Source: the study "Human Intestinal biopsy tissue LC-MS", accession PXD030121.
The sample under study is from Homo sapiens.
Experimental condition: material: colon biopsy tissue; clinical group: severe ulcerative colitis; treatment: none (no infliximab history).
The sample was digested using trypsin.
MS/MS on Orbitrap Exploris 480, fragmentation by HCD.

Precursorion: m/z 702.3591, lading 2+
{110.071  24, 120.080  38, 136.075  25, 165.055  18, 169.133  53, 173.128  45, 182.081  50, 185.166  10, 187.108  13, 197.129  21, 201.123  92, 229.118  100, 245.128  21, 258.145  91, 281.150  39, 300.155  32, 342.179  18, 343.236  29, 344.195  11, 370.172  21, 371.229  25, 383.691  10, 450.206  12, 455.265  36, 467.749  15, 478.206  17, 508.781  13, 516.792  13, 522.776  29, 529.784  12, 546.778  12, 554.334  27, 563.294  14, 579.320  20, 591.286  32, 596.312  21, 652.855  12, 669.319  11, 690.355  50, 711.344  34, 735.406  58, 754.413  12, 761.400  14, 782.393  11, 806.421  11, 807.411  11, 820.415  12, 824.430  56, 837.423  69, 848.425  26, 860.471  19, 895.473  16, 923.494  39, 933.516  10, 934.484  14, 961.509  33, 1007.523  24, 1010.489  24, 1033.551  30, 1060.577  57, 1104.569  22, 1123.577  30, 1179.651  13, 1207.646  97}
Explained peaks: 120.080 immonium F, 136.075 immonium Y, 182.081 y1, 201.123 a2, 229.118 b2, 281.150 y2, 300.155 b3, 342.179 int(PPF), 370.172 int(PGTN), 455.265 int(PPFL), 554.334 int(PPFLV), 669.319 b7, 735.406 y6, 1007.523 y9, 1010.489 b10, 1104.569 y10, 1123.577 b11
Top candidate: DLAPGTNPPFLVY - 99%
Molecular formula: C67H98N14O19 | Calculated mass: 1402.7133 Da | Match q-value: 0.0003 | Protein's organism: Homo sapiens | Precursor neutral mass: 1402.704 Da | Peptide ends: one end was not made by the enzyme | Stretches of unproven order: D1-L2, G5-N7, P8-F10